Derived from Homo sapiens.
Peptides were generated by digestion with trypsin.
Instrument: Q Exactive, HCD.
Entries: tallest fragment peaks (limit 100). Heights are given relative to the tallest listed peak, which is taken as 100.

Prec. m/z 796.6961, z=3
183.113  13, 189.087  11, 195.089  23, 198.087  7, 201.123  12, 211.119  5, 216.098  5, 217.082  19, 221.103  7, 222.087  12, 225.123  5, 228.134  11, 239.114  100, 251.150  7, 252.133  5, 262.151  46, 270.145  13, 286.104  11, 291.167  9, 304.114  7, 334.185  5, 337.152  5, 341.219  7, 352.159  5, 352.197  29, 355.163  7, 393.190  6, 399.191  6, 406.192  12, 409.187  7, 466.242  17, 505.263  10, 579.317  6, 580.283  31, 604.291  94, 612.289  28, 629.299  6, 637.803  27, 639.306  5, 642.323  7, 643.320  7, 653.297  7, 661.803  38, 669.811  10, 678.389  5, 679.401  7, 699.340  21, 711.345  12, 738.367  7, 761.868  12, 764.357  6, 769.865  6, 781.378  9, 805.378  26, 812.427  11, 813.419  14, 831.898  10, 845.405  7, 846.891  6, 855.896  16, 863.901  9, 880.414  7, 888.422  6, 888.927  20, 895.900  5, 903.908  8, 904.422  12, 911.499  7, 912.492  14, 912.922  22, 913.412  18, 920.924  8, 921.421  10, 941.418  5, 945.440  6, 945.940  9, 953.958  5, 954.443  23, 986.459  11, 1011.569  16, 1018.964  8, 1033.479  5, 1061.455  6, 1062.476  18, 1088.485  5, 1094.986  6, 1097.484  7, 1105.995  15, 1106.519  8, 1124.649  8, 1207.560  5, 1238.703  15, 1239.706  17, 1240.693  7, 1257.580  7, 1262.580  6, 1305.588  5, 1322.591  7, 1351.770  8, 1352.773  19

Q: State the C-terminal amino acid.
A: Residue: arginine (R).

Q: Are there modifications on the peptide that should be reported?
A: Yes, it has oxidation on M5 and deamidation on N11.

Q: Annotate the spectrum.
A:
262.151 y2 +SR
764.357 y6
1207.560 y10
604.291 y10(2+)
1322.591 y11 +N[Deamidated]
661.803 y11(2+)
711.345 y12(2+) +V
761.868 y13(2+) +T
805.378 y14(2+) +S
855.896 y15(2+) +T
912.922 y16(2+) +N
986.459 y17(2+) +M[Oxidation]
201.123 b2 +LS
1305.588 y11-NH3
653.297 y11-NH3(2+)
846.891 y15-H2O(2+)
903.908 y16-H2O(2+)
904.422 y16-NH3(2+)
954.443 y17-CH4SO(2+)
183.113 b2-H2O
270.145 b3-H2O
399.191 b4-H2O
286.104 internal SSE-H2O
304.114 internal SSE

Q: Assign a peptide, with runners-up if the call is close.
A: LSSEM[Oxidation]NTSTVN[Deamidated]SAREELMESR
How sure: 98%

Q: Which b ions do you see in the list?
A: b2.